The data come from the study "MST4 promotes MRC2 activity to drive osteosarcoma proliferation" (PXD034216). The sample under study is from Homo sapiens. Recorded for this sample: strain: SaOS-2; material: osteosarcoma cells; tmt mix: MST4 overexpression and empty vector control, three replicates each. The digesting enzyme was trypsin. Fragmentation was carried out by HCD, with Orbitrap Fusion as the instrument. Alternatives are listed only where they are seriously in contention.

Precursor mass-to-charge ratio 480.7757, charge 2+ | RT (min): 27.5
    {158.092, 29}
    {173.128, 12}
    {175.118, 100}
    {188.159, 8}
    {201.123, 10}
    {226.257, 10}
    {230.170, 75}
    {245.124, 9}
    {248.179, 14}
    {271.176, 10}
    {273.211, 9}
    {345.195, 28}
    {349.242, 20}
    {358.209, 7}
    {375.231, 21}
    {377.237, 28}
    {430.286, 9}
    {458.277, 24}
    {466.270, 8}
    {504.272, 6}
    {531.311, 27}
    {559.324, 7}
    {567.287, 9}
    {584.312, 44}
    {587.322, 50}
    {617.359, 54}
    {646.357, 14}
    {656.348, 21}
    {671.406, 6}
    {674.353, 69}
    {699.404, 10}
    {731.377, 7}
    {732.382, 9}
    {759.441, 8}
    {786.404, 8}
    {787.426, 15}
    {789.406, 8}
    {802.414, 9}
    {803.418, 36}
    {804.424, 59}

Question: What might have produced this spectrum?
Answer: (+229.16)-FPGPASR [highly likely, 90%]

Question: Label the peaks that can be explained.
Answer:
- 175.118: y(1)
- 584.312: y(6)
- 377.237: b(1)
- 531.311: b(3)
- 699.404: b(5)
- 158.092: y(1)-NH3
- 245.124: y(2)-NH3
- 567.287: y(6)-NH3
- 349.242: a(1)
- 671.406: a(5)
- 230.170: cleaved tag

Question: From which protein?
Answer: Histone-lysine N-methyltransferase SETD1A (SETD1A, O15047), residues 1191 to 1197.